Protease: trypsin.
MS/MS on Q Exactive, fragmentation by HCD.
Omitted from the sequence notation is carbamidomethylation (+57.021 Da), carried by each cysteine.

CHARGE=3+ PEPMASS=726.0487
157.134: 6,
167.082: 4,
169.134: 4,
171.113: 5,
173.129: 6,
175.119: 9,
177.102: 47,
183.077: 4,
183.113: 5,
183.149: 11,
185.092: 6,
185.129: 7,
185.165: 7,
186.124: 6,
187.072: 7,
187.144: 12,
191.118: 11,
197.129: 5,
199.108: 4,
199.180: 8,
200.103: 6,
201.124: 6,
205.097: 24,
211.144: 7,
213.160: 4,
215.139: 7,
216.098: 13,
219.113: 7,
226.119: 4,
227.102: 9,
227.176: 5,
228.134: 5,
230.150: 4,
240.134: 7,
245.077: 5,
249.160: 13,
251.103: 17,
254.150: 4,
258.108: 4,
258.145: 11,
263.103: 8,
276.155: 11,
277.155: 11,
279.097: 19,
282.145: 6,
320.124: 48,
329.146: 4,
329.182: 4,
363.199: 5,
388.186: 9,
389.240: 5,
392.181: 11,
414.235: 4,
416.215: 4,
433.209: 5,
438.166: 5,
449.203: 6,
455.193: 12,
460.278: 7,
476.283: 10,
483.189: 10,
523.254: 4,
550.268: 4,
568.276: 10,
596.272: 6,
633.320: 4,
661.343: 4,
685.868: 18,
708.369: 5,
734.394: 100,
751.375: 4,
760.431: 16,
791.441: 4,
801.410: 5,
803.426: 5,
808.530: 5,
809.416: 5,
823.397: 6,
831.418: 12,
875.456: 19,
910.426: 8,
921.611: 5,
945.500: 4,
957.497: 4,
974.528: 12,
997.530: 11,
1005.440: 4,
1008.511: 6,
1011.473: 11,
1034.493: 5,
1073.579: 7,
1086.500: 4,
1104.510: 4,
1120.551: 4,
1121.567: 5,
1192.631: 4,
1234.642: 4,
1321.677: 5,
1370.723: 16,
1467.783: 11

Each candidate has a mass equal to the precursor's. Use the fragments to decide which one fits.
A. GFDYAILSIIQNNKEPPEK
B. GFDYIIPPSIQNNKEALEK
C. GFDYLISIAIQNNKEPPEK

Choice B (GFDYIIPPSIQNNKEALEK).

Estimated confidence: 99%
Marked peaks: [(734.394, "y(13) 2+"), (320.124, "b(3)"), (177.102, "a(2)"), (205.097, "b(2)"), (685.868, "y(12) 2+"), (1370.723, "y(12)"), (455.193, "a(4)"), (276.155, "y(2)"), (1467.783, "y(13)"), (392.181, "internal-DYI"), (258.145, "y(2)-H2O"), (483.189, "b(4)"), (568.276, "a(5)"), (460.278, "y(4)"), (596.272, "b(5)"), (282.145, "internal-PPS"), (389.240, "y(3)"), (329.182, "internal-SIQ"), (945.500, "y(8)")]